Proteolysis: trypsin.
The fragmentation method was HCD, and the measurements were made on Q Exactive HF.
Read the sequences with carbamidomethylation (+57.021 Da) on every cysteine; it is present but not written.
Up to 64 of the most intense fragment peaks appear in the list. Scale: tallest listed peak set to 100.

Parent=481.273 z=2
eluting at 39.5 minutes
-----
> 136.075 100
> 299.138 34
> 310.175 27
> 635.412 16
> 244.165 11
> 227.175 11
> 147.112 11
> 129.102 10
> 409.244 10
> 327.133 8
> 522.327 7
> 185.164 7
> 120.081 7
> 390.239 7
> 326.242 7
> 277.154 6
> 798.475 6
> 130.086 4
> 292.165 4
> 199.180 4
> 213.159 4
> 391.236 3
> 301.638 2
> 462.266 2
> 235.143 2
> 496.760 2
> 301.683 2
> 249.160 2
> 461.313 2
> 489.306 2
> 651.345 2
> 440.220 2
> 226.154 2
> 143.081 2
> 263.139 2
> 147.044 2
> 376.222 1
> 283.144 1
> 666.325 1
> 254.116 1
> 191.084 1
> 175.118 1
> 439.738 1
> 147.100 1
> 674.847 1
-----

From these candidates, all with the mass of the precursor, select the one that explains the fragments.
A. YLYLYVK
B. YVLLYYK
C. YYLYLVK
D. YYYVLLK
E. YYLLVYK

YYLLVYK, candidate E. Per candidate, the matched b and y ions number 6 for A, 6 for B, 6 for C, 4 for D and 8 for E.

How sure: 99%
Matched peaks:
136.075  imm Y
299.138  a2
310.175  y2
635.412  y5
227.175  int LL
147.112  y1
129.102  y1-H2O
409.244  y3
327.133  b2
522.327  y4
185.164  int LV-CO
390.239  int YLL
326.242  int LLV
277.154  int YL
798.475  y6
130.086  y1-NH3
292.165  y2-H2O
199.180  int LL-CO
213.159  int LV
391.236  y3-H2O
235.143  int VY-CO
249.160  int YL-CO
489.306  int YLLV
440.220  b3
263.139  int VY
376.222  int LVY